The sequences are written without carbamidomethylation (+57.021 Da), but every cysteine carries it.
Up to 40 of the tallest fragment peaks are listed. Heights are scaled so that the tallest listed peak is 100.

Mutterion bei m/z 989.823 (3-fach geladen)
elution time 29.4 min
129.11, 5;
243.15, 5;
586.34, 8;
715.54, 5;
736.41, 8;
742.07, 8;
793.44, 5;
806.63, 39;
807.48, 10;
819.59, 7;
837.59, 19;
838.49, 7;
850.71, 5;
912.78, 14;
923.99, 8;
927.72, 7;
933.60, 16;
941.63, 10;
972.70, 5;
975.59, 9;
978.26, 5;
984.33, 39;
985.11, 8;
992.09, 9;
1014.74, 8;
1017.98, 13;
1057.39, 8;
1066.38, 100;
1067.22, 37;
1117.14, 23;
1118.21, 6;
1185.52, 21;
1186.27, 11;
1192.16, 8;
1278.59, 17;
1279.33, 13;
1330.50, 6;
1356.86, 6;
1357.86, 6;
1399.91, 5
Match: AVGGKGEHTPPLPDERQQEPEEPVSQR [0.90]
Matched intensity: 56%; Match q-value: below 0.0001; Neutral mass: 2966.447 Da; Order taken from the database: A1-V2, G3-K5, G6-E7, P11-L12, P13-D14, R16-E19, P20-E21, P23-R27
Peak identities:
586.34 → y5
715.54 → y6
736.41 → b8
742.07 → y12++
806.63 → y13++
819.59 → b9-H2O
837.59 → b9
838.49 → b9 M+1
912.78 → y15++
933.60 → y25+++
941.63 → y8
1017.98 → y17++
1066.38 → y18++
1185.52 → y20++
1278.59 → y22++
1356.86 → b14
1357.86 → b14 M+1

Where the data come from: Source organism: Toxoplasma gondii. Enzyme: trypsin. Which instrument? Orbitrap Eclipse. Low-resolution MS/MS; allow 0.5 m/z on fragment masses.